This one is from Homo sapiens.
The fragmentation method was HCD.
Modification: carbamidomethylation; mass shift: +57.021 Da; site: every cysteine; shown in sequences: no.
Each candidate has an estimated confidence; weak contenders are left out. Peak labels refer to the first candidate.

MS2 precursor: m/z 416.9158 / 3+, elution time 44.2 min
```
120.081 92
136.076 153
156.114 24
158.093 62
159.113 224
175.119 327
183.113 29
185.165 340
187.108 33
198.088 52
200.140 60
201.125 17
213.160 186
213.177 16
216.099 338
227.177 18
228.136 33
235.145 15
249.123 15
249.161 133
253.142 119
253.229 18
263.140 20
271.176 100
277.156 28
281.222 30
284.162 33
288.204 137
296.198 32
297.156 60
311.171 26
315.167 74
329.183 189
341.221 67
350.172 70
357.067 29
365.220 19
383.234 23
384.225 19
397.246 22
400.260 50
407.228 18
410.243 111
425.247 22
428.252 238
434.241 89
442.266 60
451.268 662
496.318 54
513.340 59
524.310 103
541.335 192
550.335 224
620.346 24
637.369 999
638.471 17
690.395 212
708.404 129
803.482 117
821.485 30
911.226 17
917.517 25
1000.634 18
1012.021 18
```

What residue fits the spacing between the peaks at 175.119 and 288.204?
The separation is 113.085, consistent with leucine or isoleucine (L/I) at residue mass 113.084.

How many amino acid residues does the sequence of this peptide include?
The peptide is 11 residues long.

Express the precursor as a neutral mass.
By the relation M = (m/z − 1.00728) × 3, M is 1247.726 Da.

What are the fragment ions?
175.119: y1, 288.204: y2, 451.268: y3, 550.335: y4, 637.369: y5, 708.404: y6, 821.485: y7, 213.160: b2, 428.252: b4, 541.335: b5, 158.093: y1-17, 271.176: y2-17, 434.241: y3-17, 620.346: y5-17, 690.395: y6-18, 803.482: y7-18, 917.517: y8-18, 296.198: b3-18, 410.243: b4-18, 524.310: b5-17, 185.165: a2, 513.340: a5, 159.113: int. SV-28, 183.113: int. VT-18, 187.108: int. SV, 198.088: int. TN-18, 200.140: int. NL-28, 201.125: int. VT, 216.099: int. TN, 228.136: int. NL, 235.145: int. VY-28, 249.161: int. YI-28, 263.140: int. VY, 277.156: int. YI, 297.156: int. VTN-18, 311.171: int. TNL-18, 315.167: int. VTN, 329.183: int. TNL, 350.172: int. SVY, 136.076: immonium Y

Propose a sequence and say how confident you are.
IVTNLASVYIR (99%)